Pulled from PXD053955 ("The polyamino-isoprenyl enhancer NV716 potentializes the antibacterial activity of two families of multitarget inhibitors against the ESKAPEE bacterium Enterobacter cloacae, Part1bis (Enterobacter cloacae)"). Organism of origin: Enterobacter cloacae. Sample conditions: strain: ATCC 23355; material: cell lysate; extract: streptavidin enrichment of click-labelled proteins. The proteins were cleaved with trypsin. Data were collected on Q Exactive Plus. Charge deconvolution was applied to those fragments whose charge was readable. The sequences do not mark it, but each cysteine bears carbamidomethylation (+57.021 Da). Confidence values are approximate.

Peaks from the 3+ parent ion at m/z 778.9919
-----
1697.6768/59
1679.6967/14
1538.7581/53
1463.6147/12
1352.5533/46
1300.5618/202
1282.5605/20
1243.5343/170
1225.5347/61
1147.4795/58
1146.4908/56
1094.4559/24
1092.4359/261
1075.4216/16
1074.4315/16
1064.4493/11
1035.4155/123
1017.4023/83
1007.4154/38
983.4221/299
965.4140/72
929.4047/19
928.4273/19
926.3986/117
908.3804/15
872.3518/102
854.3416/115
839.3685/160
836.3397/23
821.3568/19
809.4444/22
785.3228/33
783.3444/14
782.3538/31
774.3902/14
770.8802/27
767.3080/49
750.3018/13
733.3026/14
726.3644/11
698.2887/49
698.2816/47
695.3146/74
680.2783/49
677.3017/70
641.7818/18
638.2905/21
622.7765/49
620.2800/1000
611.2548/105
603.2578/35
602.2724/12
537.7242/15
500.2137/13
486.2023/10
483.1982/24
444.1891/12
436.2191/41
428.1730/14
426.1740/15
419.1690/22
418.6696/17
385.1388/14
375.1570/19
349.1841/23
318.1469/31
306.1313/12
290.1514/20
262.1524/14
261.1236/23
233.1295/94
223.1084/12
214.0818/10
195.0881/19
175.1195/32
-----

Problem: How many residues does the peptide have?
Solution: The peptide has 24 residues.

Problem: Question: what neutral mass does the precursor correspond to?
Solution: Applying (m/z − 1.00728) × 3 yields 2333.954 Da.

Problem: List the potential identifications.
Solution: HGSGSGQSSSYGPYGSGSGW(+15.99)SSSR, probability 90%

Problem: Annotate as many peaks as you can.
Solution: 175.1195 y1, 195.0881 b2, 233.1295 int(PY-CO), 261.1236 int(PY), 262.1524 y2, 306.1313 b7²⁺, 318.1469 int(YGP), 349.1841 y3, 426.1740 b5, 436.2191 y4, 483.1982 b6, 611.2548 b7, 620.2800 y5-H2O, 638.2905 y5, 641.7818 y13-H2O²⁺, 677.3017 y6-H2O, 680.2783 b8-H2O, 695.3146 y6, 698.2887 b8, 733.3026 y23³⁺, 767.3080 b9-H2O, 782.3538 y7, 785.3228 b9, 821.3568 y8-H2O, 839.3685 y8, 854.3416 b10-H2O, 872.3518 b10, 908.3804 y9-H2O, 926.3986 y9, 965.4140 y10-H2O, 983.4221 y10, 1007.4154 a11, 1017.4023 b11-H2O, 1035.4155 b11, 1064.4493 a12, 1074.4315 b12-H2O, 1075.4216 b12-NH3, 1092.4359 b12, 1146.4908 y11, 1225.5347 y12-H2O, 1243.5343 y12, 1282.5605 y13-H2O, 1300.5618 y13, 1352.5533 b14, 1463.6147 y14, 1697.6768 b19